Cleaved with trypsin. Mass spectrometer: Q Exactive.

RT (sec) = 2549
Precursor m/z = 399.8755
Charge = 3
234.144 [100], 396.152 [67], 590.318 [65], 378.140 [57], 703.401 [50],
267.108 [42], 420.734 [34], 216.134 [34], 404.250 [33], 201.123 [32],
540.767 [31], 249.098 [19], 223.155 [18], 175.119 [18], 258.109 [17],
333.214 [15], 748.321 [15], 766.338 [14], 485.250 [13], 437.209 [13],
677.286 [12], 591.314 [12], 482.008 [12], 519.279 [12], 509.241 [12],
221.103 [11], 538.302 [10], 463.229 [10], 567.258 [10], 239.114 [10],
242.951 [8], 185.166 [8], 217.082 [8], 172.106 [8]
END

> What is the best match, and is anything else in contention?
  VEEHIADAVSK (secure, 99%)

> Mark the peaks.
y2 +SK at 234.144 | y3 +V at 333.214 | y4 +A at 404.250 | y5 +D at 519.279 | y6 +A at 590.318 | y7 +I at 703.401 | y8^2 +H at 420.734 | y9^2 +E at 485.250 | y2-H2O at 216.134 | y10-H2O^2 at 540.767 | a2 at 201.123 | internal EH-CO at 239.114 | internal EH-H2O at 249.098 | internal ADA at 258.109 | internal EH at 267.108 | internal EEH-H2O at 378.140 | internal EEH at 396.152

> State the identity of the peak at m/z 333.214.
For m/z 333.214, the assignment is y3: the last 3 residues (VSK), charge 1+.

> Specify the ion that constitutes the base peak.
m/z: 234.144 | Ion: y2 | Description: the last 2 residues (SK), charge 1+